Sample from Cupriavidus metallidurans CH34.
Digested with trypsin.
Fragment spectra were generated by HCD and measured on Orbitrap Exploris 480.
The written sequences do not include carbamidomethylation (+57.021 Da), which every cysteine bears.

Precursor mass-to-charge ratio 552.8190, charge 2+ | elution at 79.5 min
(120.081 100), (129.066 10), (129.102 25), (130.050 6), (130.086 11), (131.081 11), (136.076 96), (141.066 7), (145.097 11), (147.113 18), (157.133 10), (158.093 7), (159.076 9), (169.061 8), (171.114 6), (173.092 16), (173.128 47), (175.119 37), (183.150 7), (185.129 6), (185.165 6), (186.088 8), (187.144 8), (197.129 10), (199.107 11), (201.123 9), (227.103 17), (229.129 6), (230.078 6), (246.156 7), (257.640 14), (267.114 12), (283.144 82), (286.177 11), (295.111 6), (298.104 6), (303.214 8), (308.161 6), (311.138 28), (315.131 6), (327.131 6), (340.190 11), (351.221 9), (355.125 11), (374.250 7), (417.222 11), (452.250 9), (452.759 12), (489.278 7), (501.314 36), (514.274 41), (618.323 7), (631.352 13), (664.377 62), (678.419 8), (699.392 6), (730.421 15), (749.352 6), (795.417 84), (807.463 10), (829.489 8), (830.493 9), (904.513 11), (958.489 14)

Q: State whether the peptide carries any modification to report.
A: No modifications to list.

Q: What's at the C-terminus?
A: K = lysine.

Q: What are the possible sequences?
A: TVPELIAYAK
Confidence: 99%

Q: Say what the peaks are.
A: y1-H2O = 129.10; y1-NH3 = 130.09; Y immonium = 136.08; y1 = 147.11; a2 = 173.13; b2 = 201.12; y4 = 452.25; y8++ = 452.76; y6 = 678.42; y7 = 807.46; y8 = 904.51

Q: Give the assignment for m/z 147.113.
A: That's y1 at m/z 147.113, in other words the last residue (K), charge 1+.

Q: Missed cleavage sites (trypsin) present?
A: No, none.

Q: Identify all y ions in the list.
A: y1, y4, y6, y7 and y8.